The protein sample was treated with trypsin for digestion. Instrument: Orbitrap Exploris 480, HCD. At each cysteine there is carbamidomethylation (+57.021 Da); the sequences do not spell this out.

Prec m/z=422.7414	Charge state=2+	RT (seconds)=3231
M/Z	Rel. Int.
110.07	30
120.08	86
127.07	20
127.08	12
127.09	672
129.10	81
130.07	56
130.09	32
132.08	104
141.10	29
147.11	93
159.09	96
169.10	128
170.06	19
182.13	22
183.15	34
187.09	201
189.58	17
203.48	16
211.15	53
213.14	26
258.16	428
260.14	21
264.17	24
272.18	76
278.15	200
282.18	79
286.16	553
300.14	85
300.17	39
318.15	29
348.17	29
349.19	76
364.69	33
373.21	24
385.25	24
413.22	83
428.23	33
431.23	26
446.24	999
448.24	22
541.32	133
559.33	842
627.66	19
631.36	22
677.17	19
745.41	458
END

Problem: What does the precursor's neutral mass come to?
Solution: Computed: 843.468 Da. Method: (m/z − 1.00728) × 2.

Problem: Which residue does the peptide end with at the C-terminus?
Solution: K (lysine).

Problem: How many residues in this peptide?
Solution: 7 residues in total.

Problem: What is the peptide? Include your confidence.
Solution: VWLPAMK (confidence 99%)

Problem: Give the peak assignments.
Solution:
129.10	y1-H2O
130.09	y1-NH3
141.10	internal-PA-CO
147.11	y1
159.09	imm W
169.10	internal-PA
183.15	internal-LP-CO
211.15	internal-LP
258.16	a2
260.14	y2-H2O
278.15	y2
282.18	internal-LPA
286.16	b2
300.14	internal-PAM
349.19	y3
364.69	y6-NH3²⁺
373.21	y6²⁺
413.22	internal-LPAM
428.23	y4-H2O
446.24	y4
559.33	y5
745.41	y6

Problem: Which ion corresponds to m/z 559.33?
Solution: Peak m/z 559.33 -> y5: the last 5 residues (LPAMK), charge 1+.

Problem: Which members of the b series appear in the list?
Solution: b2.

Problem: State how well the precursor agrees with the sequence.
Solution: The computed m/z is 422.7411; the error is therefore +0.7 ppm.

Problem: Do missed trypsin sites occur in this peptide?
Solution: No.